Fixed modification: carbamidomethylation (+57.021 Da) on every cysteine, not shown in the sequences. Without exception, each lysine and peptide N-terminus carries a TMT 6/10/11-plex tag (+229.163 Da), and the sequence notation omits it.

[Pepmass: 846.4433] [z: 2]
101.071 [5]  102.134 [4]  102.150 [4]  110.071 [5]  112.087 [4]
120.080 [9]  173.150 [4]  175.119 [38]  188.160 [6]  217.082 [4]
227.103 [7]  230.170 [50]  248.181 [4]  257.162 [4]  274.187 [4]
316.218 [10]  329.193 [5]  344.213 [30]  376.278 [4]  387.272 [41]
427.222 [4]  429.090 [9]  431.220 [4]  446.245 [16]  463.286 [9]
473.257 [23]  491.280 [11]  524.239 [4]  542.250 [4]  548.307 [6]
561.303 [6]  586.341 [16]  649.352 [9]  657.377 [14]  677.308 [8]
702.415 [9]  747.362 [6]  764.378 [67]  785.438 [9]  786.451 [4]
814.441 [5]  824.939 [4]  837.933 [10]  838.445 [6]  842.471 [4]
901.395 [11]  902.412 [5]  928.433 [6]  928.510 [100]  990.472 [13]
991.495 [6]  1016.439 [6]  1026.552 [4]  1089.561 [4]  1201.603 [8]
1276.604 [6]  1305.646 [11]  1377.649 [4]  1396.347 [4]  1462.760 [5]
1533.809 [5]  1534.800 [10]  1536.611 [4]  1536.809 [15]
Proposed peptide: NFGTDPEVTDLVR, 99%
Formula: C71[13C]4H119N18[15N]O25; Calculated mass: 1690.8729 Da; Precursor error: -0.5 ppm; Share of listed intensity explained: 61%; Bonds covered: 9 of 12; From protein: Carboxypeptidase D (Cpd, Q9JHW1); Taxon: Rattus norvegicus; Precursor neutral mass: 1690.872 Da; Order not fixed by the main ion series: P6-E7, V8-D10
Ions assigned:
| m/z | ion |
|---|---|
| 175.119 | y1 |
| 274.187 | y2 |
| 387.272 | y3 |
| 702.415 | y6 |
| 928.510 | y8 |
| 1201.603 | y11 |
| 344.213 | b1 |
| 491.280 | b2 |
| 548.307 | b3 |
| 649.352 | b4 |
| 764.378 | b5 |
| 990.472 | b7 |
| 257.162 | y2-NH3 |
| 316.218 | a1 |
| 463.286 | a2 |
| 837.933 | parent-NH3 2+ |
| 217.082 | internal TD |
| 227.103 | internal PE |
| 427.222 | internal PEVT |
| 542.250 | internal PEVTD |
| 112.087 | imm. R-NH3 |
| 120.080 | imm. F |
| 230.170 | cleaved tag |

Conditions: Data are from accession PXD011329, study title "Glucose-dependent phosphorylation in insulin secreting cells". Species: Rattus norvegicus. The study asks how glucose stimulation changes protein phosphorylation and kinase activity over time in insulin-secreting rat beta-cells. INS-1E cells were exposed to high glucose (16.7 mM) or kept at low glucose (2.5 mM) for 5, 30 and 60 min. Samples were TMT10plex-multiplexed, so each run holds several conditions, and both phospho-enriched and non-enriched fractions were analysed. Conditions of this sample: strain: INS-1E; material: cell lysate; medium: Krebs-Ringer bicarbonate HEPES buffer; multiplexed conditions: high glucose 16.7 mM and low glucose 2.5 mM at 5, 30 and 60 min. Peptides were produced with trypsin as the protease. The measurements were made on LTQ Orbitrap Elite.